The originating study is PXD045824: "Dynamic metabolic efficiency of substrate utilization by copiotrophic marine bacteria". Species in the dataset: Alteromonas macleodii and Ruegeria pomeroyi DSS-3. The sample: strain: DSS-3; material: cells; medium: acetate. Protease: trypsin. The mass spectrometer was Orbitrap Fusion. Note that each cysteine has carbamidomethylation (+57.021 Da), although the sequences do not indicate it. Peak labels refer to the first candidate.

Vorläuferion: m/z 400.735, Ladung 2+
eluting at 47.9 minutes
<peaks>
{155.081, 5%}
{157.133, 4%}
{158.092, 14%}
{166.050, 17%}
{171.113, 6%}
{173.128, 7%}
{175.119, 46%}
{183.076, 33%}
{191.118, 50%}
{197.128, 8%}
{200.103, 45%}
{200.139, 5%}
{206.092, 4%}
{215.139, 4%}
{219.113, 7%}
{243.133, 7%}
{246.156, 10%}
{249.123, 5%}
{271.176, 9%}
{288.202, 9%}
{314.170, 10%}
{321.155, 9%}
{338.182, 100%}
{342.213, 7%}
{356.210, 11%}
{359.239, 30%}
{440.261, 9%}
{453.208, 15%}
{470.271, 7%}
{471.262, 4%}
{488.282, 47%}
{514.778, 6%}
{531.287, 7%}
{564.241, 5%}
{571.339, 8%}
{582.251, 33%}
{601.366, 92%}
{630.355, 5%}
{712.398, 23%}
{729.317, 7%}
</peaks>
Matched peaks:
158.092,y_1-17
175.119,y_1
183.076,b_2-17
200.103,b_2
215.139,internal IE-28
243.133,internal IE
271.176,y_2-17
288.202,y_2
314.170,internal IEA
342.213,y_3-17
356.210,y_6-18^2
359.239,y_3
470.271,y_4-18
488.282,y_4
601.366,y_5
712.398,y_6-17
Rank 1: AQIEALR
Match probability: 0.99
Modifications: none
Theoretical neutral mass: 799.4552 Da
Explained intensity: 54%
Cleavages seen: 5 of 6
Protein match: Thiol:disulfide interchange protein, putative (SPO0331, Q5LXC1)
Organism: Ruegeria pomeroyi
Residues the ladder does not order: A1-Q2